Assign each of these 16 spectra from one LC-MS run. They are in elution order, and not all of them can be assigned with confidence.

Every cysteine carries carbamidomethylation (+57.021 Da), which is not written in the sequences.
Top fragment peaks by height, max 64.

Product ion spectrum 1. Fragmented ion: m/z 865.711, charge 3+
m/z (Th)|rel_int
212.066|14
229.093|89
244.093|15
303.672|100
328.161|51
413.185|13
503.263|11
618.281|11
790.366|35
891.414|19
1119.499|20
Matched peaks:
mz,ion
212.066,b2-NH3
229.093,b2
244.093,int(QD)
328.161,b3
618.281,y5
790.366,y7
891.414,y8
1119.499,y10
Top candidate: NNVPEWSNQDYQNNTTADEQAR isolated at M+1 (85%)
Chemical formula: C106H156N34O43; Bond coverage: 6 of 21; Residues whose order the peaks leave open: P4-Q12, T16-A17, D18-R22

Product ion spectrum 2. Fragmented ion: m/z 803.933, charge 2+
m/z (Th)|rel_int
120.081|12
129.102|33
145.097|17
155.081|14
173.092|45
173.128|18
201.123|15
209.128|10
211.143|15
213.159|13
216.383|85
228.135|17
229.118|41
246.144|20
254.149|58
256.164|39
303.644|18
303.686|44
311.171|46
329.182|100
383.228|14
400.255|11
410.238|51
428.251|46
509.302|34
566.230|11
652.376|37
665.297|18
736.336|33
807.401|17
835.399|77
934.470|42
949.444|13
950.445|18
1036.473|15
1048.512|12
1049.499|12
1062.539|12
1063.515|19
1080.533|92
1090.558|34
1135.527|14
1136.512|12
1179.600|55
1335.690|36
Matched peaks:
mz,ion
145.097,a2
155.081,b2-H2O
173.092,b2
173.128,int(TV-CO)
201.123,int(TV)
213.159,int(LV)
228.135,y2-H2O
229.118,y2-NH3
246.144,y2
254.149,b3-H2O
256.164,int(VGV)
311.171,b4-H2O
329.182,b4
400.255,a5
410.238,b5-H2O
428.251,b5
509.302,b6-H2O
652.376,y6
1062.539,y10-H2O
1063.515,y10-NH3
1080.533,y10
1179.600,y11
1335.690,y13
Top candidate: ATVGVVGNEQHGLVNL (90%)
Chemical formula: C69H115N21O23; Bond coverage: 7 of 15; Source protein: Large ribosomal subunit protein uL2 (rplB, A0AAX1K108); Organism: Streptococcus mutans; Cleavage: one end was not made by the enzyme; Residues whose order the peaks leave open: A1-T2, G7-Q10, H11-V14, N15-L16

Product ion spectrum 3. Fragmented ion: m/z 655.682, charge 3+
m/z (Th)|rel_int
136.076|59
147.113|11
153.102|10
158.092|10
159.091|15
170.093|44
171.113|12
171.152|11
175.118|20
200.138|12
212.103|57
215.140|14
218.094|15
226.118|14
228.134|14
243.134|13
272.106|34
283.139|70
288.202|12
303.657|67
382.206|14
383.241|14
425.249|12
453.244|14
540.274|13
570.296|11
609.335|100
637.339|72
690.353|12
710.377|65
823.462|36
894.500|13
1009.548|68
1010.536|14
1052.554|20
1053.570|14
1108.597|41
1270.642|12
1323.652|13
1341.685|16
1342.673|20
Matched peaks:
mz,ion
147.113,y1
283.139,int(PNA)
382.206,int(GIPN)
383.241,y3
425.249,a5
453.244,b5
540.274,int(PNAVAS)
609.335,y5
710.377,y6
823.462,y7
894.500,y8
1052.554,y10
1270.642,y12
1323.652,y13-H2O
1341.685,y13
Top candidate: AGIPNAVASMGTALTPEHVK isolated at M+1 (98%)
Chemical formula: C85H142N24O27S; Bond coverage: 10 of 19; Source protein: DNA primase (dnaG, A0AAX1K651); Organism: Streptococcus mutans; Residues whose order the peaks leave open: A1-N5, A6-V7, S9-M10, G11-T12, P16-E17, H18-V19

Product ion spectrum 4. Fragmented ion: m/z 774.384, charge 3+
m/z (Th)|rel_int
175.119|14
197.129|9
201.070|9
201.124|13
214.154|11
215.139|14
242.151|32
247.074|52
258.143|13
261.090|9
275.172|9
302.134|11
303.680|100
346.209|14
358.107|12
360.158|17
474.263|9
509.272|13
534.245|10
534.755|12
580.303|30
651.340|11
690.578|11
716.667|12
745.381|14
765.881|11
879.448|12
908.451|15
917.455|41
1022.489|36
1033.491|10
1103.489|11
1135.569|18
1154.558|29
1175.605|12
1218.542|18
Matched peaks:
mz,ion
242.151,int(VAA)
247.074,b2
258.143,y2-NH3
275.172,y2
346.209,y3
360.158,b3
509.272,y4
534.245,b9^2
580.303,y5
651.340,y6
879.448,y8
908.451,y16-NH3^2
Top candidate: MDLQANKEHVFQEVAAYAQK isolated at M+1 (70%) / MDLQANKEHVFQ(+0.98)EVAAYAQK (10%) / MDLQAN(+0.98)KEHVFQEVAAYAQK (10%)
The extra dalton could be deamidation or an isotope peak.
Source protein: Pyridoxal phosphate homeostasis protein (IGS65_005175, A0AAX1K0M3); Organism: Streptococcus mutans

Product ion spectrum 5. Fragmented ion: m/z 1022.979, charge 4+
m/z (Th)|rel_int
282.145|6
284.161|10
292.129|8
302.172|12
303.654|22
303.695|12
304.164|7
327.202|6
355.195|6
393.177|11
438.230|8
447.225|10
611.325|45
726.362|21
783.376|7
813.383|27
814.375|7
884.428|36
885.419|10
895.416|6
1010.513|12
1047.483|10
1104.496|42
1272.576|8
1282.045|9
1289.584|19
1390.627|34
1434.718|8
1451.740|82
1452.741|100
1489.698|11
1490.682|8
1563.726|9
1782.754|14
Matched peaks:
mz,ion
292.129,int(GYA)
304.164,y2
355.195,b4-H2O
611.325,y5
726.362,y6
813.383,y7
884.428,y8
1047.483,y9
1104.496,y10
1272.576,b12-H2O
1289.584,y12
1390.627,y13
1489.698,y14
Top candidate: TGTLTQNEMTVNHVWTLNHEYEVTGQGYASDGHLER isolated at M+1 (75%)

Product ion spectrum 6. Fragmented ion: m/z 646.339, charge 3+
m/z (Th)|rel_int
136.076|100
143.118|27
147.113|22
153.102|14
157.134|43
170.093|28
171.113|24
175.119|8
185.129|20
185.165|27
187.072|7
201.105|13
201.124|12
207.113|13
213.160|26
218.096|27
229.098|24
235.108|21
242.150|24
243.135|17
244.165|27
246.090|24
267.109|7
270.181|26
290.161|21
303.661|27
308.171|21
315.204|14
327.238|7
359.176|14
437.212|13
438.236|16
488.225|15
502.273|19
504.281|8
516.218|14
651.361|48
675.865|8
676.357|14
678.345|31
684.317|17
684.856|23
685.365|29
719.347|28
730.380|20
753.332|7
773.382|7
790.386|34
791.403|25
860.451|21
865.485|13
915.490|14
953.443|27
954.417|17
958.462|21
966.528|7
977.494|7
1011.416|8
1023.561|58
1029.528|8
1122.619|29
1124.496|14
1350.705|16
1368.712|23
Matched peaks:
mz,ion
175.119,y1
218.096,a2
246.090,b2
359.176,b3
488.225,b4
651.361,y5
675.865,y12^2
865.485,y7
953.443,b9-H2O
966.528,y8
1023.561,y9
1122.619,y10
1350.705,y12
Top candidate: NMIEVPMVGTTIPHE(+14.02)VR (85%)
Chemical formula: C84H141N23O25S2; Bond coverage: 10 of 16; Source protein: Small ribosomal subunit protein uS5 (rpsE, P59125); Organism: Streptococcus mutans; Residues whose order the peaks leave open: N1-M2, P6-M7, T11-I12, P13-V16

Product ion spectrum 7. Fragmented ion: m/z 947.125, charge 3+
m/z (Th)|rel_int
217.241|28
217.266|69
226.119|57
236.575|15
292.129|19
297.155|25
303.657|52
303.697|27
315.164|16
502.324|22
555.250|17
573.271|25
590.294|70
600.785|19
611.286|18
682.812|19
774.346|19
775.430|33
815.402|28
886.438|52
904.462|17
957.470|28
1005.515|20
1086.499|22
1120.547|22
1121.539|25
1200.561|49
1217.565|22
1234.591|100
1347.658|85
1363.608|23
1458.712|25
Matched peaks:
mz,ion
226.119,int(QP)
292.129,int(YQ)
297.155,b3-H2O
315.164,b3
502.324,y4
573.271,b5-NH3
590.294,b5
600.785,b11^2
775.430,y6
815.402,b7
886.438,b8
904.462,y7
957.470,b9
1005.515,y8
1120.547,y9
1200.561,b11
1217.565,y10-NH3
1234.591,y10
1347.658,y11
1363.608,b12
1458.712,y12-NH3
Top candidate: KAN(+0.98)FQPQAAENYQLNDTESWEIIK isolated at M+1 (80%) / KANFQ(+0.98)PQAAENYQLNDTESWEIIK isolated at M+1 (5%)
Source protein: Arginine--tRNA ligase (argS, A0AAX1K168); Organism: Streptococcus mutans

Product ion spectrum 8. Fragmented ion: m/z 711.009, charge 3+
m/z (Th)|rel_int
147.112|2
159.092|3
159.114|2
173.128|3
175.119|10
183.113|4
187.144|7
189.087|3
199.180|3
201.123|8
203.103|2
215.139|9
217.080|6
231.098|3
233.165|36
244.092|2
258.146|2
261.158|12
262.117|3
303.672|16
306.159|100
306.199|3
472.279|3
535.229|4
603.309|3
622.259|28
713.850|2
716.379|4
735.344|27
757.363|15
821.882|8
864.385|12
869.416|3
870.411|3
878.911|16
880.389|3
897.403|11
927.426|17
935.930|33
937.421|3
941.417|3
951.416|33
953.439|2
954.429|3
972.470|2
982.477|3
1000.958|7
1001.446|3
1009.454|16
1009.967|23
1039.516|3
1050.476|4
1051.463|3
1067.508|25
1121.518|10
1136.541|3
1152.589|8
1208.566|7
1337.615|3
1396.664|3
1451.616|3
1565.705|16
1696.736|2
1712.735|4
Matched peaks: none made
Top candidate: unidentified

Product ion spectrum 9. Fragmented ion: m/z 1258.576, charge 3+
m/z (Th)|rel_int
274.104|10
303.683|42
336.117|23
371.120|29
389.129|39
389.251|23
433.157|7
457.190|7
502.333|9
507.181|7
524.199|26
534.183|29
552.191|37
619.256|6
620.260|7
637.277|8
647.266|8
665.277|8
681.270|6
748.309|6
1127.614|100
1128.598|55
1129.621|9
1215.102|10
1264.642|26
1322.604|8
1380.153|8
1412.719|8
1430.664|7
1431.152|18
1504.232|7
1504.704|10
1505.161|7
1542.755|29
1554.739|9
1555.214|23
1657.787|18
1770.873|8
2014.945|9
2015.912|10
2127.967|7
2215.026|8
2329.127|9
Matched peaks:
mz,ion
274.104,b3
336.117,int(GDY)
371.120,b4-H2O
389.129,b4
389.251,y3
433.157,int(TDTD)
502.333,y4
524.199,a5
534.183,b5-H2O
552.191,b5
637.277,a6
647.266,b6-H2O
665.277,b6
748.309,b7-H2O
1127.614,y9
1215.102,y20^2
1431.152,y24^2
1504.704,y25^2
1542.755,y12
1555.214,y26^2
1657.787,y13
1770.873,y14
2014.945,y16
Top candidate: SEGDYITFTDTDVN(+0.98)SLDEIDMFHPTYTYINKK (75%) / SEGDYITFTDTDVNSLDEIDMFHPTYTYINKK isolated at M+1 (15%)
The extra dalton could be deamidation or an isotope peak.
Source protein: Nicotinate phosphoribosyltransferase (IGS65_005590, A0AAX1K0Z5); Organism: Streptococcus mutans

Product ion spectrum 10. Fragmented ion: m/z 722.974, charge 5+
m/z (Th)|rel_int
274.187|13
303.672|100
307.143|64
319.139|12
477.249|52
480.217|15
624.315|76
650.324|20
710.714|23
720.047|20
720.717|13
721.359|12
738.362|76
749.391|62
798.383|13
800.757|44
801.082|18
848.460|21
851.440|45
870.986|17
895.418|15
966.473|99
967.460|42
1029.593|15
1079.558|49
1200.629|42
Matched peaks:
mz,ion
307.143,y2
319.139,int(NFG)
477.249,y4
480.217,b5
624.315,y5
650.324,b7
720.047,b21^3
738.362,y6
749.391,b8
800.757,b23^3
848.460,b9
851.440,y7
966.473,y8
1079.558,y9
1200.629,b23^2
Top candidate: HGVADIGVVGKDVLIEHPTGYLEMLDLNFGLCK isolated at M+1 (90%)
Chemical formula: C162H257N41O48S2; Bond coverage: 13 of 32; Source protein: ATP phosphoribosyltransferase (hisG, Q8DTQ6); Organism: Streptococcus mutans; Residues whose order the peaks leave open: H1-D5, I6-G7, G10-Y21, L22-E23, G30-L31, C32-K33

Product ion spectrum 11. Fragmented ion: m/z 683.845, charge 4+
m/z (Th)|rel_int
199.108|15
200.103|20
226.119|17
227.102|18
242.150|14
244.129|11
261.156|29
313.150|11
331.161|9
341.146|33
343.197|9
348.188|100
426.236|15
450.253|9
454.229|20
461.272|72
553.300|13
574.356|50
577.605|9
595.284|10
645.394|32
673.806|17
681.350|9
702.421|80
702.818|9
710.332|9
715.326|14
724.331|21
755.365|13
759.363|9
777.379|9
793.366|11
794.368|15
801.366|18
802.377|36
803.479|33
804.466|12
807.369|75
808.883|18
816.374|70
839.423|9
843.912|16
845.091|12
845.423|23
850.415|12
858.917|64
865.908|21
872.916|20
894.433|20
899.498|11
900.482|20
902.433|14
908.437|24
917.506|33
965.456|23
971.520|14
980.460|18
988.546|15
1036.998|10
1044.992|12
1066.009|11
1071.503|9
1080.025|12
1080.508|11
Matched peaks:
mz,ion
200.103,b3
226.119,int(GAP)
242.150,int(GAL)
244.129,y2-NH3
261.156,y2
331.161,y3-NH3
341.146,int(PEN)
343.197,y7-NH3^2
348.188,y3
450.253,y9-H2O^2
454.229,int(PENI)
461.272,y4
553.300,int(PENIV)
574.356,y5
645.394,y6
702.421,y7
777.379,y15^2
899.498,y9-H2O
900.482,y9-NH3
917.506,y9
971.520,y10-NH3
988.546,y10
Top candidate: AGAPENIVQWIETPSIANTGALISNK + a calcium ion in place of two protons (+37.947 Da) (site open) (40%)

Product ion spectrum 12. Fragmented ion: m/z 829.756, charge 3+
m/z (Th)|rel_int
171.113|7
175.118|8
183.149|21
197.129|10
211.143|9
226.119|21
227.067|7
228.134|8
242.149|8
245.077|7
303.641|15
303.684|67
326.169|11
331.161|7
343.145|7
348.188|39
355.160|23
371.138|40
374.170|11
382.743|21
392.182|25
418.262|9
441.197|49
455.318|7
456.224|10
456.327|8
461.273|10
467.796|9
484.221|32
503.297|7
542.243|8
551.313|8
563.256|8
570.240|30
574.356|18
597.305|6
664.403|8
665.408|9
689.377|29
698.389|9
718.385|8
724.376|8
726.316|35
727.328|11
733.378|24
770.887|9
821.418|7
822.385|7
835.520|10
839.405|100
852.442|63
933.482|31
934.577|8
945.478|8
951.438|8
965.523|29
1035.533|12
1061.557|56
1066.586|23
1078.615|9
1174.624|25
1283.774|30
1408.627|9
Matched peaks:
mz,ion
326.169,int(PVE)
331.161,y3-NH3
348.188,y3
392.182,int(IYD)
441.197,int(PVED)
461.273,y4
563.256,b5
570.240,int(PVEDE)
574.356,y5
689.377,y6
724.376,int(PVHNYI)
726.316,b6
822.385,b7-NH3
839.405,b7
852.442,y7
965.523,y8
1035.533,b9
1078.615,y9
1408.627,b12
Top candidate: DPVHNYIPVEDELIYDLINSK isolated at M+1 (99%)
Chemical formula: C113H172N26O37; Bond coverage: 11 of 20; Source protein: HD domain-containing protein (IGS65_004430, A0AAX1K4K8); Organism: Streptococcus mutans; Residues whose order the peaks leave open: D1-N5, P8-V9, E10-E12, N19-K21

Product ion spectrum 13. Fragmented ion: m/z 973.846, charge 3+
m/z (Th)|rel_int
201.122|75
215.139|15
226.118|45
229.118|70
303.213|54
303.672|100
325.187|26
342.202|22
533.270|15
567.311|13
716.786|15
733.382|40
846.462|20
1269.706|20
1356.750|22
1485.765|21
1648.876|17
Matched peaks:
mz,ion
201.122,a2
215.139,int(IT)
226.118,int(PQ)
229.118,b2
303.213,y2
325.187,int(PQV)
342.202,b3
533.270,y4
567.311,int(PQVLE)
733.382,y6
846.462,y7
1269.706,y11
1356.750,y12
1485.765,y13
1648.876,y14
Top candidate: DIITPQVLENFYESPVNIISIDDKR isolated at M+1 (85%)
Chemical formula: C131H208N32O43; Bond coverage: 10 of 24; Source protein: Putative ABC transporter ATP-binding protein (abcX, P72477); Organism: Streptococcus mutans; Residues whose order the peaks leave open: D1-I2, T4-F11, P15-I18, S20-I21, K24-R25

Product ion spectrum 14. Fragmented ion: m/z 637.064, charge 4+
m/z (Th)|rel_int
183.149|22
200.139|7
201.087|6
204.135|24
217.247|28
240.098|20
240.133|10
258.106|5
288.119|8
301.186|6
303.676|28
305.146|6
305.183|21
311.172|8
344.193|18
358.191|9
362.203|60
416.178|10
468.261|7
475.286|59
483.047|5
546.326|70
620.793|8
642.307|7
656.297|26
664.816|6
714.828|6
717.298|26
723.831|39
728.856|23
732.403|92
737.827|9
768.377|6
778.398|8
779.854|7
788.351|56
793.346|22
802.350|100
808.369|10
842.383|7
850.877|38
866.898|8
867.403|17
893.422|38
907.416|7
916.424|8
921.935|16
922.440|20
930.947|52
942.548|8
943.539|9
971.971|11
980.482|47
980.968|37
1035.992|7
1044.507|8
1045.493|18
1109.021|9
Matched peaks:
mz,ion
201.087,int(AE)
204.135,y2
240.133,b3-H2O
288.119,int(SAE)
305.183,y3
311.172,b4-H2O
344.193,y4-H2O
358.191,y7-NH3^2
362.203,y4
416.178,int(SAEQ)
468.261,int(PIWA)
475.286,y5
546.326,y6
728.856,y13^2
732.403,y7
778.398,y14^2
842.383,b9-NH3
921.935,y17-H2O^2
922.440,y17-NH3^2
930.947,y17^2
942.548,y9
971.971,y18-NH3^2
980.482,y18^2
1035.992,y19-NH3^2
1044.507,y19^2
1109.021,y20^2
Top candidate: GLSAEQVSSMVIAYEPIWAIGTGK plus a calcium ion in place of two protons (+37.947 Da), site not determined (90%)
Source protein: Triosephosphate isomerase (tpiA, P72484); Organism: Streptococcus mutans

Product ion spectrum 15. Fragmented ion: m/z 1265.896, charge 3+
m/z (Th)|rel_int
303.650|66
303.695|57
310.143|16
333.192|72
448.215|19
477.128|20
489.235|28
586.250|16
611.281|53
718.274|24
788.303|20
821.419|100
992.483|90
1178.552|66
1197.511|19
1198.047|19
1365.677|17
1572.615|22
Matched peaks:
mz,ion
333.192,y2
448.215,y3
477.128,b4
489.235,int(PIYD)
586.250,int(PPDEF)
611.281,y4
718.274,b6
821.419,y6
992.483,y8
1178.552,y9
Top candidate: MDDDLQPLSVAGCPPDEFSDEGQLWGNPIYDWK isolated at M+1 (85%)
Chemical formula: C168H240N40O57S2; Bond coverage: 8 of 32; Source protein: 4-alpha-glucanotransferase (malQ, A0AAX1K2T7); Organism: Streptococcus mutans; Residues whose order the peaks leave open: M1-D4, L5-Q6, P7-L24, G26-N27, P28-I29, W32-K33

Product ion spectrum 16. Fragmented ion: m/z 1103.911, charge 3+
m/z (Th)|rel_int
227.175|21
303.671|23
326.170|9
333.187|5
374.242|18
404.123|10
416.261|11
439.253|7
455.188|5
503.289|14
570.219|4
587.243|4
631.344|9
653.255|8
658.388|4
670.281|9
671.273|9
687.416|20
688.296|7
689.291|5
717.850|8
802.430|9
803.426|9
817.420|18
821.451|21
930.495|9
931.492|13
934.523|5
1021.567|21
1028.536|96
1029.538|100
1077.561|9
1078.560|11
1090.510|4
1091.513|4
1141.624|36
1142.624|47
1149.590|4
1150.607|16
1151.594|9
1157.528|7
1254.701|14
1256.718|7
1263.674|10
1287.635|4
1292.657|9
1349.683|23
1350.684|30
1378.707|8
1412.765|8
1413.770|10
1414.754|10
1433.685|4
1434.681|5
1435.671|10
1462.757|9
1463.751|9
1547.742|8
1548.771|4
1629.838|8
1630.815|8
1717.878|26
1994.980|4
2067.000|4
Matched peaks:
mz,ion
227.175,b2
374.242,b3
416.261,y4
455.188,int(PNQD)
658.388,y6
821.451,y7
1021.567,y9
1150.607,y10
1378.707,y12
1412.765,b13-NH3
1413.770,b13-NH3 isotope
1717.878,y15
2067.000,y18
Top candidate: LIFVGTLEELKAN(+0.98)YPNQDLESIYLELAGR (85%)
Chemical formula: C151H237N35O48; Bond coverage: 10 of 28; Source protein: ABC transporter ATP-binding protein (IGS65_003035, A0AAX1K418); Organism: Streptococcus mutans; Residues whose order the peaks leave open: V4-K11, A12-Y14, P15-Q17, D18-L19, S21-I22, L24-E25, L26-R29

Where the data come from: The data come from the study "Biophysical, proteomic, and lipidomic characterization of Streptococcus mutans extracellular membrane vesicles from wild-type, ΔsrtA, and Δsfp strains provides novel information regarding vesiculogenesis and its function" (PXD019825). This sample is of Streptococcus mutans serotype C origin. Conditions of this sample: material: cytoplasmic membrane; medium: Terleckyj defined medium; genotype: wild type. Enzyme: trypsin. Spectrometer: Q Exactive HF.